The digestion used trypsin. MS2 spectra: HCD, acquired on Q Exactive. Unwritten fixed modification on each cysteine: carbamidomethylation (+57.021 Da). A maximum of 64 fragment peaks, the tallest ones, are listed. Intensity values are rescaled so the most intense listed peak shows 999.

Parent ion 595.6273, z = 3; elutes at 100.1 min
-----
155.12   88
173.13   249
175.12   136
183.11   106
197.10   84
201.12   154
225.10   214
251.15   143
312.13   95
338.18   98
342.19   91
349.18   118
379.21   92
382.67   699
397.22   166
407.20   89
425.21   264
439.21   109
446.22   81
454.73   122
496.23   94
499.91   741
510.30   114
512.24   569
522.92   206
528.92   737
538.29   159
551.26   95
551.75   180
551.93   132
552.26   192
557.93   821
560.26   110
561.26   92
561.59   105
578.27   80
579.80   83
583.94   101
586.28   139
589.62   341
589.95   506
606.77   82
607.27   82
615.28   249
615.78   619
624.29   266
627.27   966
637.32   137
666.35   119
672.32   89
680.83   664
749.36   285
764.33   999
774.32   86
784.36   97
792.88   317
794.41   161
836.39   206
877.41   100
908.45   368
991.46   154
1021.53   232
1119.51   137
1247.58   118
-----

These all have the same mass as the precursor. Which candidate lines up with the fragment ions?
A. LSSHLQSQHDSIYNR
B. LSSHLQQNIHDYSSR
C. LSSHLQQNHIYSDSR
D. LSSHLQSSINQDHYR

B - LSSHLQQNIHDYSSR.

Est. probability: 99%
Ions assigned:
m/z 764.33: y6
m/z 627.27: y5
m/z 557.93: y14+++
m/z 499.91: y12+++
m/z 528.92: y13+++
m/z 382.67: y6++
m/z 680.83: y11++
m/z 615.78: y10-NH3++
m/z 512.24: y4
m/z 589.95: parent-NH3+++
m/z 908.45: b8
m/z 589.62: parent-H2O+++
m/z 792.88: y13++
m/z 749.36: y12++
m/z 624.29: y10++
m/z 425.21: b4
m/z 615.28: y10-H2O++
m/z 173.13: a2
m/z 1021.53: b9
m/z 225.10: internal SH
m/z 836.39: y14++
m/z 552.26: y9-NH3++ iso1
m/z 551.75: y9-NH3++
m/z 397.22: a4
m/z 794.41: b7
m/z 538.29: b5
m/z 991.46: y8
m/z 201.12: b2
m/z 251.15: internal HL
m/z 637.32: b11++
m/z 1119.51: y9
m/z 175.12: y1
m/z 454.73: b8++
m/z 666.35: b6
m/z 1247.58: y10
m/z 349.18: y3
m/z 510.30: a5
m/z 560.26: y9++
m/z 439.21: y7++
m/z 183.11: b2-H2O
m/z 877.41: y7
m/z 338.18: internal SHL
m/z 784.36: y13-NH3++
m/z 551.26: y9-H2O++
m/z 312.13: internal SSH
m/z 496.23: y8++
m/z 379.21: internal HLQ
m/z 672.32: y11-NH3++
m/z 407.20: b4-H2O
m/z 197.10: internal SH-CO
m/z 579.80: b10++
m/z 446.22: b8-NH3++